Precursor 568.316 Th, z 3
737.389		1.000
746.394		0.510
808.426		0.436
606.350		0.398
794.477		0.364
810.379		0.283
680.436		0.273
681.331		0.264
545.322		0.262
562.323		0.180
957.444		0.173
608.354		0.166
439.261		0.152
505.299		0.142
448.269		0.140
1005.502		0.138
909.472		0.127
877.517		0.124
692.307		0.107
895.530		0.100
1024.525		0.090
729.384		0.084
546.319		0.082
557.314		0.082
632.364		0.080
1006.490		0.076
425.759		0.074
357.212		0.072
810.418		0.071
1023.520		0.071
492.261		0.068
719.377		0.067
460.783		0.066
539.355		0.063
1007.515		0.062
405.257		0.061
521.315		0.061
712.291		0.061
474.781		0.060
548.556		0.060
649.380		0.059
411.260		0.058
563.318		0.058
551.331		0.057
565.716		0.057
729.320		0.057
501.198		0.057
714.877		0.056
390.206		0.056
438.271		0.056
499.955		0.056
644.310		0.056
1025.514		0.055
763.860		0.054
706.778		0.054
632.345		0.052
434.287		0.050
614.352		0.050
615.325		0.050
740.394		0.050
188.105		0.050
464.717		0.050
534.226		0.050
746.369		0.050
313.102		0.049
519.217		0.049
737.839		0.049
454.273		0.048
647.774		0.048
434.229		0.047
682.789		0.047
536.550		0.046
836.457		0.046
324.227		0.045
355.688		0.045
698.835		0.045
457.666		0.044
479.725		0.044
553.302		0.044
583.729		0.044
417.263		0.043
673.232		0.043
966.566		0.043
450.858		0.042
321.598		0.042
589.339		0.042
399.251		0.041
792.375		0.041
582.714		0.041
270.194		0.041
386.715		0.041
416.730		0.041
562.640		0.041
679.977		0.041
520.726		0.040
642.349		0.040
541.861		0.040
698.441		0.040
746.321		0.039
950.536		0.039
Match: KLDPLINTAMTTLGSK (very strong)
PTMs: none | Monoisotopic mass: 1701.9335 Da | Bond coverage: 8 of 15 | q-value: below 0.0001 | Observed mass: 1701.926 Da
Ion assignments:
  324.227 int(PLI)
  357.212 b3+
  438.271 int(PLIN)
  439.261 b8-H2O++
  448.269 b8++
  454.273 b4+
  474.781 b9-H2O++
  505.299 y5+
  562.323 prec-H2O+++
  562.640 prec-NH3+++
  606.350 y6+
  680.436 b6+
  719.377 y7-H2O+
  737.389 y7+
  794.477 b7+
  808.426 y8+
  877.517 b8-H2O+
  895.530 b8+
  909.472 y9+
  966.566 b9+
  1005.502 y10-H2O+
  1006.490 y10-NH3+
  1023.520 y10+
  1024.525 y10+ 13C

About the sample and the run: Sample species: Adineta vaga. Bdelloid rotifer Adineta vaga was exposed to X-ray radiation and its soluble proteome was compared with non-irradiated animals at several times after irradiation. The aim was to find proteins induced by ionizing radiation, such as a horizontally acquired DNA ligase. Conditions of this sample: material: whole animal soluble protein extract. Enzyme used for proteolysis: trypsin. The mass spectrometer was timsTOF Pro.